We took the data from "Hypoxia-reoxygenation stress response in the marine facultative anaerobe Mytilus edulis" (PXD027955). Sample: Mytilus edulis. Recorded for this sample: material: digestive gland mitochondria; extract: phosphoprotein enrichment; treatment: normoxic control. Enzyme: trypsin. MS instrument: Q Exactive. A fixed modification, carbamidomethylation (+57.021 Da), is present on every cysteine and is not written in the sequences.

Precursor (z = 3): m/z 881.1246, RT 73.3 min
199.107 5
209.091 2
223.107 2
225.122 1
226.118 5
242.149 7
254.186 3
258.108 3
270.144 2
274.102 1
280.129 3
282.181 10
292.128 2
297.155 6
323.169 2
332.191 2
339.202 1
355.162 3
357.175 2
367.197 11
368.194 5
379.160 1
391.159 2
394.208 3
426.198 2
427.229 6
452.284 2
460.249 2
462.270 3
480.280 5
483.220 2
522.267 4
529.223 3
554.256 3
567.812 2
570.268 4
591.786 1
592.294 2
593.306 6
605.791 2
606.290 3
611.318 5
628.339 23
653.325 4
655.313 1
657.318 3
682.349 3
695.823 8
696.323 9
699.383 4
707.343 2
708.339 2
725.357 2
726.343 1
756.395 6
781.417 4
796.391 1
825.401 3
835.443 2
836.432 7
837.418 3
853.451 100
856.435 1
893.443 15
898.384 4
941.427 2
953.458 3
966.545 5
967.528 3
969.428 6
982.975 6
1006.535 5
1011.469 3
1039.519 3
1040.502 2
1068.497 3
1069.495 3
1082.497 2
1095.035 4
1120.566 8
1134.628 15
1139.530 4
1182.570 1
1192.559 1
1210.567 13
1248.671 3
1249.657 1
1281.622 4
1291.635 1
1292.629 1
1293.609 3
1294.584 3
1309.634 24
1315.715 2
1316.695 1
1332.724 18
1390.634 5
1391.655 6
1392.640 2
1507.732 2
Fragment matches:
| m/z | ion |
|---|---|
| 199.107 | PT internal |
| 225.122 | b2-NH3 |
| 226.118 | PAG internal |
| 242.149 | b2 |
| 258.108 | AGE internal |
| 270.144 | TPA internal |
| 282.181 | PAI internal |
| 297.155 | PAQ internal |
| 323.169 | PGAP internal |
| 332.191 | y3 |
| 339.202 | AIPG internal |
| 355.162 | PAGE internal |
| 357.175 | b3 |
| 367.197 | PTPA internal |
| 368.194 | APAQ internal |
| 394.208 | PGAPA internal |
| 426.198 | PAGEA internal |
| 427.229 | y9^2 |
| 460.249 | y4 |
| 480.280 | PTPAI internal |
| 483.220 | PAGEAG internal |
| 522.267 | PGAPAQ internal |
| 529.223 | b5 |
| 567.812 | y12^2 |
| 570.268 | b12^2 |
| 605.791 | b13^2 |
| 606.290 | b13^2 iso1 |
| 611.318 | y6-NH3 |
| 628.339 | y6 |
| 657.318 | b6 |
| 682.349 | y7-NH3 |
| 699.383 | y7 |
| 756.395 | y8 |
| 825.401 | b8 |
| 853.451 | y9 |
| 1011.469 | b10 |
| 1082.497 | b11 |
| 1134.628 | y12 |
| 1139.530 | b12 |
| 1182.570 | a13 |
| 1192.559 | b13-H2O |
| 1210.567 | b13 |
| 1309.634 | b14 |
| 1332.724 | y14 |
| 1507.732 | b16 |
Peptide matches: {"LQDGDKPAGEAGAVPTPAIPGAPAQANK": "99%"}
Formula: C114H185N33O39
Calculated monoisotopic mass: 2640.3507 Da
Matched intensity: 64%
Bond coverage: 17 of 27
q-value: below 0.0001
Measured neutral mass: 2640.352 Da